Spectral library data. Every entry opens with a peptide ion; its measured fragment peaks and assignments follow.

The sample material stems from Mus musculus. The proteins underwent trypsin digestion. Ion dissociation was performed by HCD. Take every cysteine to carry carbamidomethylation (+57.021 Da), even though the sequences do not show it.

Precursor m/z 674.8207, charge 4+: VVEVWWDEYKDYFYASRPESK
(185.165 30)
(199.144 64) "b2"
(201.123 78)
(213.159 36)
(229.118 42)
(234.144 23) "y2"
(249.124 43)
(255.149 23)
(272.173 100)
(277.118 72)
(312.228 16)
(328.186 33) "b3"
(390.201 17)
(415.196 19)
(445.238 21)
(535.286 67)
(682.333 26)
(703.375 35) "y6"
(705.393 46)
(757.346 33) "y17^3+"
(774.411 57) "y7"
(797.365 44)
(827.381 22)
(888.472 31)
(889.468 58)
(891.913 23) "y14^2+"
(892.436 17)
(937.472 55) "y8"
(949.434 62) "y15^2+"
(960.428 64)
(1036.538 33)
(1042.471 83) "y16^2+"
(1048.530 64)
(1073.512 56)
(1084.543 30) "y9"
(1135.546 58)
(1136.014 46)
(1161.609 18)
(1247.621 16)
(1362.629 21) "y11"
P(correct): 0.99

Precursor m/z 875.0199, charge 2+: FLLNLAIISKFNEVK
(129.102 58) "y1-H2O"
(130.087 19) "y1-NH3"
(136.076 37)
(143.118 17)
(147.113 39) "y1"
(169.134 17)
(171.113 24)
(173.129 20)
(175.119 44)
(183.113 26)
(185.165 24)
(199.181 18)
(200.139 19)
(201.124 33)
(213.087 57)
(215.139 26)
(227.176 17)
(228.134 45)
(233.165 82) "a2"
(243.134 48)
(261.160 100) "b2"
(296.197 37)
(326.171 59)
(341.220 27) "int. LLN"
(356.218 26)
(374.245 19) "b3"
(488.288 21) "b4"
(636.341 18) "y5"
(705.355 50)
(762.394 20)
(851.466 44) "y7"
(884.421 23)
(964.550 47) "y8"
(971.455 76)
(1077.627 43) "y9"
(1084.535 20)
(1132.534 34)
(1133.534 46)
(1148.671 62) "y10"
(1375.809 20) "y12"
P(correct): 0.99

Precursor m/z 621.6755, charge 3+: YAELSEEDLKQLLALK
(129.102 16) "y1-H2O"
(130.087 8) "y1-NH3"
(136.076 100) "Y immonium"
(147.113 18) "y1"
(175.119 5)
(197.129 6)
(201.087 11) "int. AE"
(201.123 4) "int. LS"
(207.113 66) "a2"
(215.139 17) "int. EL-CO"
(217.081 5) "int. SE"
(235.108 33) "b2"
(243.133 8) "int. EL"
(260.197 15) "y2"
(302.824 5)
(331.234 12) "y3"
(364.151 13) "b3"
(444.317 5) "y4"
(557.400 5) "y5"
(562.321 8)
(577.269 11)
(585.855 4) "y10^2+"
(650.385 5) "y11^2+"
(673.349 4)
(685.472 8)
(690.367 15)
(693.897 26) "y12^2+"
(750.438 16) "y13^2+"
(803.460 10)
(805.955 10) "y14-H2O^2+"
(813.554 10) "y7"
(814.957 19) "y14^2+"
(819.401 23)
(850.480 15) "y15^2+"
(926.638 6) "y8"
(932.496 12)
(1041.667 8) "y9"
(1061.523 8)
(1170.698 8) "y10"
(1386.785 7) "y12"
P(correct): 0.99

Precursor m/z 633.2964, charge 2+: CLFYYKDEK
(105.066 20)
(110.071 60)
(120.081 34) "F immonium"
(129.102 84) "y1-H2O"
(130.086 44) "y1-NH3"
(133.043 14) "a1"
(136.076 32) "Y immonium"
(147.113 80) "y1"
(175.119 39)
(185.056 16)
(185.164 14)
(197.128 13)
(199.181 17)
(218.149 28)
(223.155 19)
(230.077 32)
(244.164 15)
(246.127 100) "a2"
(246.179 16)
(248.070 32)
(251.149 15)
(258.145 28) "y2-H2O"
(270.145 17)
(274.121 37) "b2"
(276.156 17) "y2"
(349.190 19)
(421.188 18) "b3"
(480.231 16)
(615.325 15)
(623.825 17)
(624.336 12)
(676.377 23)
(682.341 16) "y5"
(694.403 37)
(700.311 32)
(777.425 15)
(790.386 13)
(845.402 18) "y6"
(847.343 20)
(992.469 25) "y7"
P(correct): 0.99